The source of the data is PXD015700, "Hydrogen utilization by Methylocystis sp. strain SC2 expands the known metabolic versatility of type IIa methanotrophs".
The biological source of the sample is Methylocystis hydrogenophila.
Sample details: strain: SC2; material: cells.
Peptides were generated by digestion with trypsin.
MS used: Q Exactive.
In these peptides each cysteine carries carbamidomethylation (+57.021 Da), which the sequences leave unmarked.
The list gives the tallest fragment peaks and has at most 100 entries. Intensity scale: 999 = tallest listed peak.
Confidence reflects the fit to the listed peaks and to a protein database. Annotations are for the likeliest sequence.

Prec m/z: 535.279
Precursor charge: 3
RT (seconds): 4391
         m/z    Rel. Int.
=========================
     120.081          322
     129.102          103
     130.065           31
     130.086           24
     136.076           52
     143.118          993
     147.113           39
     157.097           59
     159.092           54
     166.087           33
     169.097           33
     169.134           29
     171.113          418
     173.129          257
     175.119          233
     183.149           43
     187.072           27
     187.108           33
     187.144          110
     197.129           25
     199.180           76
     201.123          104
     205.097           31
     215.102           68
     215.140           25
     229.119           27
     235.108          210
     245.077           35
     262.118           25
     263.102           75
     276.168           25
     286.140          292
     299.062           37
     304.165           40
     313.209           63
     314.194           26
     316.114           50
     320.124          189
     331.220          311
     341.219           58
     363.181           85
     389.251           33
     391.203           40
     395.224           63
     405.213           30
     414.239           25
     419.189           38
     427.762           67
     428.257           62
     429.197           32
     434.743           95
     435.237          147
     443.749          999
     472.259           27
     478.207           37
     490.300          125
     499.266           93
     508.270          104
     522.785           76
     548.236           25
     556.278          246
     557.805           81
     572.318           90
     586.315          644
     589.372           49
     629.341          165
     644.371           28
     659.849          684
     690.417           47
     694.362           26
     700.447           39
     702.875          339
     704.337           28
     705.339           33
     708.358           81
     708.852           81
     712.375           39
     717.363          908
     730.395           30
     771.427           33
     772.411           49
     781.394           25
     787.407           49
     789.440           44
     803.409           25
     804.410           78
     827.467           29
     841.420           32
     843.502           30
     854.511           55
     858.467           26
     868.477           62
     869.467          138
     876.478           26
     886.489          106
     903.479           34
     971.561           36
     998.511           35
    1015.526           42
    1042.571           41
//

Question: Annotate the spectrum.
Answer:
m/z 443.749: y7(2+)
m/z 143.118: a2
m/z 717.363: y12(2+)
m/z 659.849: y11(2+)
m/z 586.315: y10(2+)
m/z 171.113: b2
m/z 120.081: F immonium
m/z 331.220: y2
m/z 286.140: b3
m/z 556.278: internal-PPVFD
m/z 175.119: y1
m/z 235.108: internal-DF-CO
m/z 320.124: internal-DFG
m/z 435.237: y7-NH3(2+)
m/z 869.467: y7-NH3
m/z 886.489: y7
m/z 201.123: internal-VE-CO
m/z 508.270: y8(2+)
m/z 129.102: internal-GV-CO
m/z 434.743: y7-H2O(2+)
m/z 499.266: y8-H2O(2+)
m/z 557.805: y9(2+)
m/z 708.358: y12-H2O(2+)
m/z 708.852: y12-NH3(2+)
m/z 263.102: internal-DF
m/z 215.102: internal-VD
m/z 395.224: y6(2+)
m/z 313.209: y2-H2O
m/z 868.477: y7-H2O
m/z 157.097: internal-GV
m/z 772.411: y6-NH3
m/z 789.440: y6
m/z 1015.526: y8
m/z 304.165: internal-FGV
m/z 712.375: internal-PPVFDR
m/z 998.511: y8-NH3
m/z 771.427: y6-H2O
m/z 187.108: internal-VD-CO
m/z 205.097: internal-FG
m/z 169.134: internal-PV-CO
m/z 229.119: internal-VE
m/z 314.194: y2-NH3
m/z 197.129: internal-PV

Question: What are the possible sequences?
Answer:
1. AVDFGVEPPVFDRR (confident)

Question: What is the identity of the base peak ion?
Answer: The peak at m/z 443.749 is the ion y7(2+), which here means the last 7 residues (PPVFDRR), charge 2+.

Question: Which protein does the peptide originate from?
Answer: Lon protease (lon, A0ABX6ELR3, Methylocystis rosea), residues 653 to 666.

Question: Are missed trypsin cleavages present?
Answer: The peptide has 1, after R13.

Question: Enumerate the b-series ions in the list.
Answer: b2 and b3.